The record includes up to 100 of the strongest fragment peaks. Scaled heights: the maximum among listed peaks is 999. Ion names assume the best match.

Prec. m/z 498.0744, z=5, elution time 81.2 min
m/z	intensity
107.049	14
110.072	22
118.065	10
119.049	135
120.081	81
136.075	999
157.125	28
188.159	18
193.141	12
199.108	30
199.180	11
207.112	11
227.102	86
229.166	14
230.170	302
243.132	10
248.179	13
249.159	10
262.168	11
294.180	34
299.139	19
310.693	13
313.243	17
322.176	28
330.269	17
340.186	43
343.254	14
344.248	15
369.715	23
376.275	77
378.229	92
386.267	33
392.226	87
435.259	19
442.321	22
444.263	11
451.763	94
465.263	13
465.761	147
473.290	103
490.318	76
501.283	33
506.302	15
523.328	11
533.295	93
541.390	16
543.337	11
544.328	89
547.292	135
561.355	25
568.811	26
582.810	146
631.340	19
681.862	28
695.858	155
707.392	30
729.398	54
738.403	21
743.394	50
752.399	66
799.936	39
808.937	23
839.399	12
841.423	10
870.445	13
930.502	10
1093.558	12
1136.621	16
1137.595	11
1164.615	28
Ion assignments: -
Suggested sequence: none found
Neutral mass: 2485.336 Da

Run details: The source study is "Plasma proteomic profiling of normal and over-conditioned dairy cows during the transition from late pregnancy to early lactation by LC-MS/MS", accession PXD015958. The sample under study is from Bos taurus. The study asks how the plasma proteome of dairy cows changes during the transition from late pregnancy to early lactation, and whether it differs between over-conditioned (high body condition score) and normal cows. Plasma from 5 cows per group at days -49, +7 and +21 relative to calving was measured by TMT 10plex quantitative proteomics, with a pooled internal standard in each plex. Sample details: strain: Holstein; material: blood plasma. The digestion used trypsin. Measurements were performed with Q Exactive Plus as the instrument.